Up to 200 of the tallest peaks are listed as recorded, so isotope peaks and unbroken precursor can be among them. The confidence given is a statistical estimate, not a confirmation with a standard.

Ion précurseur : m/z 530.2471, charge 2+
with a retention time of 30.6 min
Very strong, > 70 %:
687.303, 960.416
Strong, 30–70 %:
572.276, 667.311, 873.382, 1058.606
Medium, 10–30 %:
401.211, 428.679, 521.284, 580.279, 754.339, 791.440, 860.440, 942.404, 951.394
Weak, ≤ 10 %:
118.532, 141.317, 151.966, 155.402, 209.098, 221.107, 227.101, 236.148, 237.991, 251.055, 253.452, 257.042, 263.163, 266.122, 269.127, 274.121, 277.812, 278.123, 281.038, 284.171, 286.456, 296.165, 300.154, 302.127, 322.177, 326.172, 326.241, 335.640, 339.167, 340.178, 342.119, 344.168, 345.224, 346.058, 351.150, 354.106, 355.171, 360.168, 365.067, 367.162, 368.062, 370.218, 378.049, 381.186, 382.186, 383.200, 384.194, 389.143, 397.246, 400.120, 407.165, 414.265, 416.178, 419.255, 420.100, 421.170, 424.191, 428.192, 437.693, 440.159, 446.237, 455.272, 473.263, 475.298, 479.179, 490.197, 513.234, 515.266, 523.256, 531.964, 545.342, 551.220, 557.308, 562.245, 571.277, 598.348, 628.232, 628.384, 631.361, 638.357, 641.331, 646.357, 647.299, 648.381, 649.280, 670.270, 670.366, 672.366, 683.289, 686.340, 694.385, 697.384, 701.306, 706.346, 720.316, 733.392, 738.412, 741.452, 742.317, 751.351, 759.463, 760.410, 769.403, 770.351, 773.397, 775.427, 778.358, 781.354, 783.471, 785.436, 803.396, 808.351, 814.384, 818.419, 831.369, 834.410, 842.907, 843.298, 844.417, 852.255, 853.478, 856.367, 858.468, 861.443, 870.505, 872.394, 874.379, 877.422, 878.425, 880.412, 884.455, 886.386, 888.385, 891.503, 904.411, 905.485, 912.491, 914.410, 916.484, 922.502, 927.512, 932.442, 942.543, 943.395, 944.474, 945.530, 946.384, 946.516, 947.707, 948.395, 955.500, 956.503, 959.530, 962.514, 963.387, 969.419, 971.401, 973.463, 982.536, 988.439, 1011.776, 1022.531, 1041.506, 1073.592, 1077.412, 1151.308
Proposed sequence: VSWDGNPER
ID confidence: 99%
Modifications: none
Molecular formula: C45H66N14O16
Monoisotopic mass: 1058.4781 Da
Precursor mass error: +1.4 ppm
Share of listed intensity explained: 36%
Bond coverage: 5 of 8
Organism: Homo sapiens
Stretches of unproven order: G5-N6, P7-R9
Identified fragments:
int. PE	227.10
y6-NH3^2	335.64
b3-H2O	355.17
y3-H2O	383.20
int. SWD	389.14
y3	401.21
y7-H2O^2	428.19
y7-NH3^2	428.68
y5	572.28
y6-NH3	670.27
y6	687.30
y7	873.38
y7 M+1	874.38
y8-H2O	942.40
y8-NH3	943.40
y8	960.42

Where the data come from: Organism: Homo sapiens. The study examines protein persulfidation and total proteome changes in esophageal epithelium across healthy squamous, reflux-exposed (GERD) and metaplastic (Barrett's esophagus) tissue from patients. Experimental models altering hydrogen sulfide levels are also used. The sample: material: esophageal biopsy. enzyme=trypsin. The instrument used was timsTOF Pro 2.